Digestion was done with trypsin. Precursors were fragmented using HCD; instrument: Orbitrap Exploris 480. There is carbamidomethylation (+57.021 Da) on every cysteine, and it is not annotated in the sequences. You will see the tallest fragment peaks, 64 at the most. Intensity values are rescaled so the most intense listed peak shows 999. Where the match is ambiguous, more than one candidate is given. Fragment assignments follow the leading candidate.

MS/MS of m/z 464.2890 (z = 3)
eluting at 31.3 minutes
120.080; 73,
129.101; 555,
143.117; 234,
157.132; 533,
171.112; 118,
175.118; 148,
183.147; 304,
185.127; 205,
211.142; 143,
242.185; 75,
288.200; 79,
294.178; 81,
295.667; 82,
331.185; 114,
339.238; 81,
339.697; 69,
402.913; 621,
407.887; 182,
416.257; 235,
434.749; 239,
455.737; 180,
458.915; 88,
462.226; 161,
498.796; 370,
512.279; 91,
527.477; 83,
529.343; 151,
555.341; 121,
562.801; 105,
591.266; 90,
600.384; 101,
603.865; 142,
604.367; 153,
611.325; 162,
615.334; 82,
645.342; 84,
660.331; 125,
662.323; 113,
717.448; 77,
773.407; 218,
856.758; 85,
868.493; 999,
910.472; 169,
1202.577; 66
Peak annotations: a2 = 157.132 | y1 = 175.118 | int. PI-CO = 183.147 | b2 = 185.127 | int. PI = 211.142 | int. IK = 242.185 | y2 = 288.200 | int. PIK = 339.238 | y11+++ = 402.913 | y3 = 416.257 | y8++ = 434.749 | y9++ = 498.796 | y4 = 529.343 | y10++ = 555.341 | y5 = 600.384 | y11++ = 603.865 | y11++ iso1 = 604.367 | y8 = 868.493
Ranking:
- LAPIKPGNALQLR: 0.99
Formula: C63H111N19O16 | Bonds covered: 9 of 12 | Termini: one end was not made by the enzyme | Stretches of unproven order: L1-A2, P6-N8